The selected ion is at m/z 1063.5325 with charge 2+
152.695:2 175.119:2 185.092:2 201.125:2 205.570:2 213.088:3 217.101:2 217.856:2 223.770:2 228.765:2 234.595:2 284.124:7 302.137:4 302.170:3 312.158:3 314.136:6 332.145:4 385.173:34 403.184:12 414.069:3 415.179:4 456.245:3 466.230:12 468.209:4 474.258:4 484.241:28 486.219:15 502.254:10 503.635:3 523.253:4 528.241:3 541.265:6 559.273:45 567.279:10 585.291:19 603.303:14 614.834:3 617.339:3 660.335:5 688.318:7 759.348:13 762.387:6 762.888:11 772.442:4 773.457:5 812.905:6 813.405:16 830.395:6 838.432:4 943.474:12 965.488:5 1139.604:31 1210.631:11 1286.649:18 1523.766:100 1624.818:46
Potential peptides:
* ATETVTPSEAPVLAAEPEADK | 0.99
Mods: none
Formula: C91H148N22O36
Calculated mass: 2125.0427 Da
Precursor error: +3.7 ppm
Source protein: Thioredoxin domain-containing protein 5 (TXNDC5, Q8NBS9)
Order not shown by the fragments: A1-E3, P7-E9, P11-V12, P17-K21
Annotated peaks: 185.092 [int. PS] | 201.125 [int. TV] | 284.124 [b3-H2O] | 302.137 [b3] | 302.170 [int. TVT] | 314.136 [int. PSE] | 332.145 [int. TET] | 385.173 [b4-H2O] | 403.184 [b4] | 474.258 [a5] | 484.241 [b5-H2O] | 502.254 [b5] | 541.265 [y5-H2O] | 559.273 [y5] | 585.291 [b6-H2O] | 603.303 [b6] | 688.318 [y6] | 759.348 [y7] | 762.387 [y15^2] | 812.905 [y16^2] | 830.395 [y8] | 943.474 [y9] | 1139.604 [y11] | 1210.631 [y12] | 1523.766 [y15] | 1624.818 [y16]

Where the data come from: Sample from Homo sapiens. These are HCD spectra.